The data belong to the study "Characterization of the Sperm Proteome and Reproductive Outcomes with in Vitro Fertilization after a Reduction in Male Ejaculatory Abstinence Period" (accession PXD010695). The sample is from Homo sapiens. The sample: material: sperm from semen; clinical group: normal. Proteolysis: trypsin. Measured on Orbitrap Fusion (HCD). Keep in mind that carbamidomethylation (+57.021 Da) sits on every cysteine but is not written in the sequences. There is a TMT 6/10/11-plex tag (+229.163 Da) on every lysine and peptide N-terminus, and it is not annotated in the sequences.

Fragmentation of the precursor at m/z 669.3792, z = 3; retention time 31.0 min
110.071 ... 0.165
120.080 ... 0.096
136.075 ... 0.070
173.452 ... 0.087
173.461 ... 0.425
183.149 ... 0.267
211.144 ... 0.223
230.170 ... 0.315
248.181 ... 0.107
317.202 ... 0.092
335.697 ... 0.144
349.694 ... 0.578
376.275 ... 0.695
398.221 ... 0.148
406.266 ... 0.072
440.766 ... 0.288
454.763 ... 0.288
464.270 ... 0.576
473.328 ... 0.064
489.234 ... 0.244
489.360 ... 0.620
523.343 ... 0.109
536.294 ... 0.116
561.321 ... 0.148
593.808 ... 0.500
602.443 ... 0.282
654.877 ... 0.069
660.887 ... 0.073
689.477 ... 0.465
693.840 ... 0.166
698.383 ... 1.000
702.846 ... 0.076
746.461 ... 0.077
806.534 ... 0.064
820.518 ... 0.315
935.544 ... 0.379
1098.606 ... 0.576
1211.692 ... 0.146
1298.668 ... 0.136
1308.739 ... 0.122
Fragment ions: 110.071 (immonium H), 120.080 (immonium F), 136.075 (immonium Y), 183.149 (internal PL-CO), 211.144 (internal PL), 230.170 (whole tag), 317.202 (b1), 349.694 (b4^2+), 376.275 (y1), 398.221 (b5^2+), 454.763 (b6^2+), 464.270 (b2), 489.234 (internal PLYD), 489.360 (y2), 536.294 (b7^2+), 561.321 (b3), 593.808 (b8^2+), 602.443 (y3), 654.877 (y9^2+), 689.477 (y4), 693.840 (b10-H2O^2+), 698.383 (b4), 702.846 (b10^2+), 820.518 (y5), 935.544 (y6), 1098.606 (y7), 1211.692 (y8), 1308.739 (y9)
Candidate: SFPHPLYDMSLLK
Estimated confidence: 99%
Other contenders: none in contention
Mods: only the fixed ones
Precursor error: +2.3 ppm
Intensity explained: 84%
Cleavages seen: 12 of 12
Measured neutral mass: 2005.116 Da